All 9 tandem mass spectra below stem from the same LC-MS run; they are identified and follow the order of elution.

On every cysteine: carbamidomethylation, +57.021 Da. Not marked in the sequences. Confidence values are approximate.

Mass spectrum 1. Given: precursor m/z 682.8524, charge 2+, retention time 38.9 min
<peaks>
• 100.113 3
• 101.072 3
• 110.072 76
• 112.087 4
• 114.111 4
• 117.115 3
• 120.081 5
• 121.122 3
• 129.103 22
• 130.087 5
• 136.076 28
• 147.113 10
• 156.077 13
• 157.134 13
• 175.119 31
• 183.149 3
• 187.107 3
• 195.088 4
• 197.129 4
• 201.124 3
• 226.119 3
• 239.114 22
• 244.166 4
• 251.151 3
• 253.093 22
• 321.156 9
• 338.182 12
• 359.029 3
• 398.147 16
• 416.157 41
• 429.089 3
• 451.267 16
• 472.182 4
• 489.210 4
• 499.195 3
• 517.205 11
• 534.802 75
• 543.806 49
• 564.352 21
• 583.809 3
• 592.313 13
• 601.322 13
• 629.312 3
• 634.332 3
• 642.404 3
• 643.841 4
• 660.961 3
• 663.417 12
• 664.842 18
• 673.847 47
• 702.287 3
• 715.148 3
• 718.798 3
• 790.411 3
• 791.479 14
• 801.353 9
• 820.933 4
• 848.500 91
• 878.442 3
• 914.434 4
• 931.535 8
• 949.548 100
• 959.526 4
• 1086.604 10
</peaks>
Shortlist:
- YN[Deamidated]HTGQVIIYR: confident, 99%
Molecular formula: C62H93N17O18 | Intensity explained: 82% | Measured neutral mass: 1363.690 Da | Residues whose order the peaks leave open: none
Matched peaks: imm. Q (101.072), imm. H (110.072), imm. R-NH3 (112.087), imm. Y (136.076), y1 (175.119), internal HT (239.114), internal N[Deamidated]H (253.093), y2-NH3 (321.156), y2 (338.182), b3-H2O (398.147), b3 (416.157), y3 (451.267), a4 (489.210), b4-H2O (499.195), b4 (517.205), y9-H2O++ (534.802), y9++ (543.806), y4 (564.352), y10-H2O++ (592.313), y10++ (601.322), y5 (663.417), precursor-H2O++ (673.847), b6 (702.287), y6 (791.479), b7 (801.353), y7 (848.500), b8 (914.434), y8-H2O (931.535), y8 (949.548), y9 (1086.604)

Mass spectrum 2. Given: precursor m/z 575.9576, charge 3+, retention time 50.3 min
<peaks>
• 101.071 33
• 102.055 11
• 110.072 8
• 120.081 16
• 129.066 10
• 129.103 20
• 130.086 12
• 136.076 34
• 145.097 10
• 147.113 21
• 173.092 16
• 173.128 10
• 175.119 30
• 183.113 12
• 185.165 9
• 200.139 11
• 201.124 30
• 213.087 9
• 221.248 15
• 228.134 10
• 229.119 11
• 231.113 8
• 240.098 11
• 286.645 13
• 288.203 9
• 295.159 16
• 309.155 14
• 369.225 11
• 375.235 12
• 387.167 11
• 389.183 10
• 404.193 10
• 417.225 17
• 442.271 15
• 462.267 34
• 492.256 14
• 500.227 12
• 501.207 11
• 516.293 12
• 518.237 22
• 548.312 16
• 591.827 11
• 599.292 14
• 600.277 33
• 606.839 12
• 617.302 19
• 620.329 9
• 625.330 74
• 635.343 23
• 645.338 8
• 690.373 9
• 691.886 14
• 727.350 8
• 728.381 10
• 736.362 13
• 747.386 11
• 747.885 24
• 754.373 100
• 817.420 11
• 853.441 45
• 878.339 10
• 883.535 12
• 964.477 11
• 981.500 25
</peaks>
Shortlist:
- QFQNVQQVEYSSIR: confident, 99%
Molecular formula: C75H116N22O25 | Intensity explained: 60% | Measured neutral mass: 1724.851 Da | Residues whose order the peaks leave open: Q1-Q3
Matched peaks: a1 (101.071), imm. E (102.055), imm. F (120.081), imm. Y (136.076), internal SI-CO (173.128), y1 (175.119), internal SI-H2O (183.113), internal VQ-CO (200.139), internal SI (201.124), internal VQ (228.134), internal VE (229.119), y2 (288.203), y3 (375.235), b3-NH3 (387.167), b3 (404.193), y4 (462.267), b4-H2O (500.227), b4-NH3 (501.207), b4 (518.237), b5-H2O (599.292), b5-NH3 (600.277), b5 (617.302), y5 (625.330), b6-H2O (727.350), y6-H2O (736.362), y6 (754.373), y7 (853.441), y8-NH3 (964.477), y8 (981.500)

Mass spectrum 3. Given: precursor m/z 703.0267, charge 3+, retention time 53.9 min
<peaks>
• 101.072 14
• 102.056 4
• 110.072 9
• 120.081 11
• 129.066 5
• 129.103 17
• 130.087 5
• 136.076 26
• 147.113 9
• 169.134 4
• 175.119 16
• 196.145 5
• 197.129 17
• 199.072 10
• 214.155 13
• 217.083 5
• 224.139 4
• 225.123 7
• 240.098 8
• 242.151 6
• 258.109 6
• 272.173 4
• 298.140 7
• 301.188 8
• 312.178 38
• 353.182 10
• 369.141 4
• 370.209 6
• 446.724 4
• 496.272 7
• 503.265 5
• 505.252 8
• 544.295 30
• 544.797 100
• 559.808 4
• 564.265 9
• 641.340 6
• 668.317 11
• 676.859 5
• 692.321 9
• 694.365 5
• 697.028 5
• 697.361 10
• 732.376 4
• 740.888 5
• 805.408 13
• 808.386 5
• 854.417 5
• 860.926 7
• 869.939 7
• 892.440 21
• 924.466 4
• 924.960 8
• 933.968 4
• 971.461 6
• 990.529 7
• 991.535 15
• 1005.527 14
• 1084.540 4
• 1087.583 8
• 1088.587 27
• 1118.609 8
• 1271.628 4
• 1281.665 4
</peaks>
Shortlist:
- QLQQEQAYLLSLQHDHR: confident, 99%
Molecular formula: C91H143N29O29 | Intensity explained: 47% | Measured neutral mass: 2106.058 Da | Residues whose order the peaks leave open: Q1-L2, Q4-E5, H14-D15
Matched peaks: a1 (101.072), imm. E (102.056), imm. H (110.072), imm. Y (136.076), y1 (175.119), a2 (214.155), b2-H2O (224.139), b2-NH3 (225.123), internal QE-H2O (240.098), b2 (242.151), internal QE (258.109), y2 (312.178), b3-NH3 (353.182), b3 (370.209), y7++ (446.724), y8++ (503.265), y9++ (559.808), y4 (564.265), y10++ (641.340), y11++ (676.859), y5 (692.321), precursor-H2O+++ (697.028), precursor-H2O+++ isotope (697.361), y12-NH3++ (732.376), y12++ (740.888), y6 (805.408), y14-NH3++ (860.926), y7 (892.440), y15-H2O++ (924.466), y15-NH3++ (924.960), b8-H2O (971.461), y8 (1005.527), b9-H2O (1084.540), y9 (1118.609), y10 (1281.665)

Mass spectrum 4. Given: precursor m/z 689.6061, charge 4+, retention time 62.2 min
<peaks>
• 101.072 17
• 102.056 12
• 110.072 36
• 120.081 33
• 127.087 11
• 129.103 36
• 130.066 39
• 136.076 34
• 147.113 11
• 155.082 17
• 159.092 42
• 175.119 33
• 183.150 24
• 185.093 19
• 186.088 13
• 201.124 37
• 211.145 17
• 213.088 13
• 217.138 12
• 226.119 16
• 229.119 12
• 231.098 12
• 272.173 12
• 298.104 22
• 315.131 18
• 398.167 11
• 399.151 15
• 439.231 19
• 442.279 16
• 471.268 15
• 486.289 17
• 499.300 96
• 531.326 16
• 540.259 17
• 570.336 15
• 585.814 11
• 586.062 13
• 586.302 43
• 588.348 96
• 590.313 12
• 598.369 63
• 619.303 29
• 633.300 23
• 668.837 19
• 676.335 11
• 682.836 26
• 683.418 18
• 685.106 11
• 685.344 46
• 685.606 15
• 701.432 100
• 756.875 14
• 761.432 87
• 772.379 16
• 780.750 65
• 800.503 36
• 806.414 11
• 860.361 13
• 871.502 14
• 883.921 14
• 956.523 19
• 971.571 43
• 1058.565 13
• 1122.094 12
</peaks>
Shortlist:
- QGETPGASSDLNRLDKDPIYVGGLPR: probable, 90%
Molecular formula: C118H191N35O41 | Intensity explained: 37% | Measured neutral mass: 2754.395 Da | Residues whose order the peaks leave open: Q1-G2, G6-D17, P18-I19, G23-L24
Matched peaks: a1 (101.072), imm. E (102.056), imm. Y (136.076), y1 (175.119), b2 (186.088), internal PGA (226.119), y2 (272.173), b3-NH3 (298.104), b3 (315.131), b4-H2O (398.167), b4-NH3 (399.151), y4 (442.279), y9++ (486.289), y5 (499.300), y6 (598.369), precursor-H2O++++ (685.106), y7 (761.432), y22+++ (780.750), b17-H2O++ (883.921), y9 (971.571), y21++ (1122.094)

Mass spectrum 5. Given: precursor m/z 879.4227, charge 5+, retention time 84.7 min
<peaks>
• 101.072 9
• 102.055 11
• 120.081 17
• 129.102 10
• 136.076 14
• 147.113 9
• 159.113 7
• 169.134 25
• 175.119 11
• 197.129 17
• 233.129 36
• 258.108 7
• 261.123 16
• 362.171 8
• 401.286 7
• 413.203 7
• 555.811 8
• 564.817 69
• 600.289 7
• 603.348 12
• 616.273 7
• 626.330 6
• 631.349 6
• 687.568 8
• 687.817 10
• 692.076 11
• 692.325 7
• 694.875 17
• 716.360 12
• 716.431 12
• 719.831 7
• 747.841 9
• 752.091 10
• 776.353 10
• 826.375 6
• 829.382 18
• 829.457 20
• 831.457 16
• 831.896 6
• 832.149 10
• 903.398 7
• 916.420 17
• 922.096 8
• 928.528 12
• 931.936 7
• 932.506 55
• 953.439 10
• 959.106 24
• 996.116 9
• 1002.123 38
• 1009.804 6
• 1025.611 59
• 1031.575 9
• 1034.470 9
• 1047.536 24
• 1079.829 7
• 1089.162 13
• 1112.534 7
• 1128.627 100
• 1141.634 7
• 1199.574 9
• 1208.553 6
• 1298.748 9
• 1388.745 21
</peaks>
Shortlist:
- FLDHIKNEDSPGPPVGSHHAFFSDDQEPYPVTDISDLIR via the M+1 peak: probable, 90%
Molecular formula: C197H287N51O64 | Intensity explained: 62% | Measured neutral mass: 4392.077 Da (M+1 peak) | Residues whose order the peaks leave open: F1-I5, K6-D9, P11-D25, S35-D36
Matched peaks: imm. Q (101.072), imm. E (102.055), imm. F (120.081), imm. Y (136.076), internal PV-CO (169.134), y1 (175.119), internal PV (197.129), internal PY-CO (233.129), internal QE (258.108), internal PY (261.123), y3 (401.286), internal PVTD (413.203), y10-H2O++ (555.811), y10++ (564.817), b10++ (600.289), y5 (603.348), b5 (626.330), y12++ (694.875), y6 (716.431), y7 (831.457), b25+++ (916.420), y8 (932.506), b26+++ (959.106), b27+++ (1002.123), y9 (1031.575), b28+++ (1034.470), b9 (1112.534), y10 (1128.627), b10 (1199.574), y12 (1388.745)

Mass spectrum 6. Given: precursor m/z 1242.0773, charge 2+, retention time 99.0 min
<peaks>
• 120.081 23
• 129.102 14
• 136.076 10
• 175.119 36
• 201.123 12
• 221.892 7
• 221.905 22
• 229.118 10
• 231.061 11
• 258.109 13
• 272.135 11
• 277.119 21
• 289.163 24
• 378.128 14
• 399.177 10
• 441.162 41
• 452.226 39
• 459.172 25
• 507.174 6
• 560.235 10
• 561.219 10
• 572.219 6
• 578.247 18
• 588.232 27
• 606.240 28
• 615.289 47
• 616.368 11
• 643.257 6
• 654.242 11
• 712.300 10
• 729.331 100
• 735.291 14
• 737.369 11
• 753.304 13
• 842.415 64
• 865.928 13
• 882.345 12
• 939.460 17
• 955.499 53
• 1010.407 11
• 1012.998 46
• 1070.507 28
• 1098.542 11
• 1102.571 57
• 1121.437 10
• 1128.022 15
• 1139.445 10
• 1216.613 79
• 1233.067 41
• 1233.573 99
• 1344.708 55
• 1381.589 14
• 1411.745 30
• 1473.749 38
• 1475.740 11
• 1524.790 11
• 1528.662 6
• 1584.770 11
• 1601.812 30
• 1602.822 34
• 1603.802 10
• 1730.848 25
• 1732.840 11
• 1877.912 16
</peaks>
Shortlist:
- EVDDFFEQEKNFLINYYNR: confident, 99%
Molecular formula: C114H159N27O36 | Intensity explained: 87% | Measured neutral mass: 2482.140 Da | Residues whose order the peaks leave open: E1-V2
Matched peaks: imm. F (120.081), imm. Y (136.076), y1 (175.119), a2 (201.123), b2 (229.118), internal DD (231.061), internal EQ (258.109), y2-NH3 (272.135), internal FE (277.119), y2 (289.163), internal DDF (378.128), b4-H2O (441.162), y3 (452.226), b4 (459.172), a5 (578.247), b5-H2O (588.232), b5 (606.240), y4 (615.289), y5-NH3 (712.300), y5 (729.331), b6-H2O (735.291), y11++ (737.369), b6 (753.304), y6 (842.415), y13++ (865.928), b7 (882.345), y14++ (939.460), y7 (955.499), b8 (1010.407), y15++ (1012.998), y16++ (1070.507), y8 (1102.571), b9-H2O (1121.437), y17++ (1128.022), b9 (1139.445), y9 (1216.613), precursor-H2O++ (1233.067), precursor-NH3++ (1233.573), y10 (1344.708), b11 (1381.589), y11 (1473.749), b12 (1528.662), y12-NH3 (1584.770), y12 (1601.812), y12 isotope (1602.822), y13 (1730.848), y14 (1877.912)

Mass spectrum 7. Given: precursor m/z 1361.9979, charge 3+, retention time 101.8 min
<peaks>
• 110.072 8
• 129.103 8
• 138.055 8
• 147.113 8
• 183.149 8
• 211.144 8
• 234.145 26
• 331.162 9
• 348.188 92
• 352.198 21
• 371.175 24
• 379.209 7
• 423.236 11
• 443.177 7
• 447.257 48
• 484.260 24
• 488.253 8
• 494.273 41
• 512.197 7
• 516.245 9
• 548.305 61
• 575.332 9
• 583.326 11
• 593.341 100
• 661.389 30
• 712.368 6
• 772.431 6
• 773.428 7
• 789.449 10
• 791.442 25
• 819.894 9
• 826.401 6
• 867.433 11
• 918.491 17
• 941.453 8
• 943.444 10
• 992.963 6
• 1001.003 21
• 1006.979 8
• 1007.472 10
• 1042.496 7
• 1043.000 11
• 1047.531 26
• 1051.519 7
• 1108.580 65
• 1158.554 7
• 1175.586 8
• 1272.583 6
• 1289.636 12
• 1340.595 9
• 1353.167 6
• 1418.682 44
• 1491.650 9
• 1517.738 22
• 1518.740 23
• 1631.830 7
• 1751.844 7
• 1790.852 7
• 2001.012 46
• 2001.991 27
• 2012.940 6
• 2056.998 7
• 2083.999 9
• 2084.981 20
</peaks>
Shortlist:
- TLHAAVPTPGYPESESIMMAPICLVENQEEQLTVNSK: confident, 99%
Molecular formula: C176H283N45O60S3 | Intensity explained: 84% | Measured neutral mass: 4082.972 Da | Residues whose order the peaks leave open: T1-H3, P7-T8, P9-Y11, P12-M18, P21-I22, C23-L24
Matched peaks: imm. H (110.072), y1-H2O (129.103), y1 (147.113), internal PI-CO (183.149), internal PI (211.144), y2 (234.145), y3-NH3 (331.162), y3 (348.188), b3 (352.198), internal PIC (371.175), internal HAAV (379.209), b4 (423.236), internal PESE (443.177), y4 (447.257), internal PICL (484.260), b5 (494.273), internal PTPGY (516.245), y5 (548.305), b6-H2O (575.332), internal PICLV (583.326), b6 (593.341), y6 (661.389), internal PICLVE (712.368), b8-H2O (773.428), y7 (789.449), b8 (791.442), y8 (918.491), b18++ (941.453), y17++ (1001.003), b19++ (1006.979), b19++ isotope (1007.472), b20++ (1042.496), b20++ isotope (1043.000), y9 (1047.531), b11 (1108.580), y10 (1175.586), y11 (1289.636), y12 (1418.682), y13 (1517.738), y13 isotope (1518.740), y15 (1790.852), y17 (2001.012), b19 (2012.940), b20 (2083.999)

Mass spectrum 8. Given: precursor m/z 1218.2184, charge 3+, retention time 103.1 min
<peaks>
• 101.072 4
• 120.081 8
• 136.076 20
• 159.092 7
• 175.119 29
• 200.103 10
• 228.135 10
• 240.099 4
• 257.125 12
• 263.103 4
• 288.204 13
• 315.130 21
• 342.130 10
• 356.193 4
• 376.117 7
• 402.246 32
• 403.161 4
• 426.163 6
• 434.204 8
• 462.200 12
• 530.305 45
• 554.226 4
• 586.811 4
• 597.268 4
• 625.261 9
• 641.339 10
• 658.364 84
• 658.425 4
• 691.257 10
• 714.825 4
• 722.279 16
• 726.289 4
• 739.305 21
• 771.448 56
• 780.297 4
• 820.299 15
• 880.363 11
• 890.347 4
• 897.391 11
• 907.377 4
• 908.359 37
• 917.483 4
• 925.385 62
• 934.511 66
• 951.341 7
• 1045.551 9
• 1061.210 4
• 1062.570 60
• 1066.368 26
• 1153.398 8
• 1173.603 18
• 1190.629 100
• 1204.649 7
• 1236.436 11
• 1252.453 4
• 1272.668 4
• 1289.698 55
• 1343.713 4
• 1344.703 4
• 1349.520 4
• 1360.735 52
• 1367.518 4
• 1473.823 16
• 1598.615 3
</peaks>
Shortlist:
- AQDFYNWPDESFDEMDSTLAVQQYIQQNIR via the M+1 peak: probable, 90%
Molecular formula: C161H231N41O55S | Intensity explained: 88% | Measured neutral mass: 3651.633 Da (M+1 peak) | Residues whose order the peaks leave open: A1-Q2, P8-T18
Matched peaks: imm. Q (101.072), imm. F (120.081), imm. Y (136.076), imm. W (159.092), y1 (175.119), b2 (200.103), internal VQ (228.135), internal QQ (257.125), internal DF (263.103), y2 (288.204), b3 (315.130), internal PDE (342.130), internal VQQ (356.193), internal DEM (376.117), y3 (402.246), internal DFY (426.163), a4 (434.204), b4 (462.200), y4 (530.305), internal QDFY (554.226), a5 (597.268), b5 (625.261), y5-NH3 (641.339), y5 (658.364), internal PDESFD (691.257), b6-NH3 (722.279), b6 (739.305), y6 (771.448), a7 (897.391), b7-H2O (907.377), b7-NH3 (908.359), y7-NH3 (917.483), b7 (925.385), y7 (934.511), y8-NH3 (1045.551), y8 (1062.570), y9-NH3 (1173.603), y9 (1190.629), y10-NH3 (1272.668), y10 (1289.698), y11-NH3 (1343.713), y11 (1360.735), y12 (1473.823), b13-NH3 (1598.615)

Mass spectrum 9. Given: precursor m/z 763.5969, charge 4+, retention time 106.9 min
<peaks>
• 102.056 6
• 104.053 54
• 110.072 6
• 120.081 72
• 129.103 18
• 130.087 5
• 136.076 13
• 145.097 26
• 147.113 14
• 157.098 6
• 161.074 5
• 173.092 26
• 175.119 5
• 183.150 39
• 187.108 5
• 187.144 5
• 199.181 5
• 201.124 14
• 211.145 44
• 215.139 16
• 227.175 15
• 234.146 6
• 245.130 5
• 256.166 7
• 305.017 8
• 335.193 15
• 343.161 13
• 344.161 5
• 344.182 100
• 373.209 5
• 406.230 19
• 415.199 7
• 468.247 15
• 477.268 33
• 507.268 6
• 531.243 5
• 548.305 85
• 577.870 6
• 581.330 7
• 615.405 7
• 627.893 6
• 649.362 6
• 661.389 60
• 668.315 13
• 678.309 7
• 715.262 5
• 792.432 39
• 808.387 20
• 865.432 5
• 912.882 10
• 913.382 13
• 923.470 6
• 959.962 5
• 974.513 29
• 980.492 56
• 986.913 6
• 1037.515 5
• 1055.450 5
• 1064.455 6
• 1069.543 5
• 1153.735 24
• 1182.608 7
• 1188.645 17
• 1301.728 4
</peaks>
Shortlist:
- TASTMENDEESVKEASDFVGMMLAAATSK via the M+1 peak: probable, 90%
Molecular formula: C125H204N32O50S3 | Intensity explained: 55% | Measured neutral mass: 3050.358 Da (M+1 peak) | Residues whose order the peaks leave open: T1-A2, S3-D17, F18-V19
Matched peaks: imm. E (102.056), imm. M (104.053), imm. F (120.081), y1-H2O (129.103), y1-NH3 (130.087), a2 (145.097), y1 (147.113), internal VG (157.098), b2 (173.092), internal SV (187.108), y2 (234.146), internal ML (245.130), internal LAA (256.166), y3 (335.193), b4-H2O (343.161), y4 (406.230), y5 (477.268), y6 (548.305), y7 (661.389), y8 (792.432), b17++ (912.882), b17++ isotope (913.382), y9 (923.470), y10 (980.492), b20-H2O++ (1055.450), b20++ (1064.455)

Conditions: The origin of the sample is Homo sapiens. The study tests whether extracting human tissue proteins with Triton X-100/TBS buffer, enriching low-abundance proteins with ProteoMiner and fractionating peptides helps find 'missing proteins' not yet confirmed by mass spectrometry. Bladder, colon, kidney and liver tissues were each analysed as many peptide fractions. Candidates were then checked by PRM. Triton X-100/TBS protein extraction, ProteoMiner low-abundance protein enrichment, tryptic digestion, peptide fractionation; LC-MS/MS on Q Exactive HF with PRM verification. Recorded for this sample: material: kidney tissue; method: LC-MS/MS, Q Exactive HF. The sample was digested using trypsin. Fragmentation used: HCD.